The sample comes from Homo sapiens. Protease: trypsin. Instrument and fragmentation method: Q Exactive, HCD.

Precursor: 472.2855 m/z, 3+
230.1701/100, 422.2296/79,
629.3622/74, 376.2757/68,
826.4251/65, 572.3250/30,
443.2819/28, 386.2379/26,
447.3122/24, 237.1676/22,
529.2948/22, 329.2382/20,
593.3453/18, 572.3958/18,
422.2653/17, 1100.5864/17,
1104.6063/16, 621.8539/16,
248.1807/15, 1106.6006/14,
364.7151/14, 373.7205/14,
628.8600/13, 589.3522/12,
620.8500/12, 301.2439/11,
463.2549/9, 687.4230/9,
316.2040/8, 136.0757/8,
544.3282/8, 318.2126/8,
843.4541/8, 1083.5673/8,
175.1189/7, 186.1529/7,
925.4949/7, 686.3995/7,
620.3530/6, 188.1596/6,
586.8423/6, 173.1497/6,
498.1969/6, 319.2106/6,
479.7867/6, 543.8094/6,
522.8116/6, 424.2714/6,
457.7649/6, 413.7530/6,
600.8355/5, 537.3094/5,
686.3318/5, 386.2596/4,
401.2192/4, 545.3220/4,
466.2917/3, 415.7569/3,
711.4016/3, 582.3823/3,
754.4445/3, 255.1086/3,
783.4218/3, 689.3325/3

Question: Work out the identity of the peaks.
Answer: y(1) = 376.2757, y(2)^2 = 237.1676, y(3) = 572.3958, y(4) = 687.4230, y(5)^2 = 422.2653, y(7)^2 = 543.8094, b(1) = 329.2382, b(2) = 443.2819, b(3) = 572.3250, b(4)^2 = 364.7151, b(5) = 843.4541, b(5)^2 = 422.2296, y(5)-NH3^2 = 413.7530, b(4)-NH3 = 711.4016, b(5)-NH3 = 826.4251, b(6)-NH3 = 925.4949, b(6)-NH3^2 = 463.2549, a(1) = 301.2439, a(3) = 544.3282, whole tag = 230.1701

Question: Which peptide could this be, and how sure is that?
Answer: [+229.1629]-VNERDVPK[+229.1629]
Match probability: 99%

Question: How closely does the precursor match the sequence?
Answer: The deviation from the calculated m/z of 472.2855 is +0.1 ppm.

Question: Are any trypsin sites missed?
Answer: 1, namely after R4.

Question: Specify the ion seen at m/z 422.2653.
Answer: mz=422.2653; ion=y(5)^2; description=the last 5 residues (RDVPK), charge 2+

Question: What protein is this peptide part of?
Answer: Sciellin (SCEL, O95171), residues 76 to 83.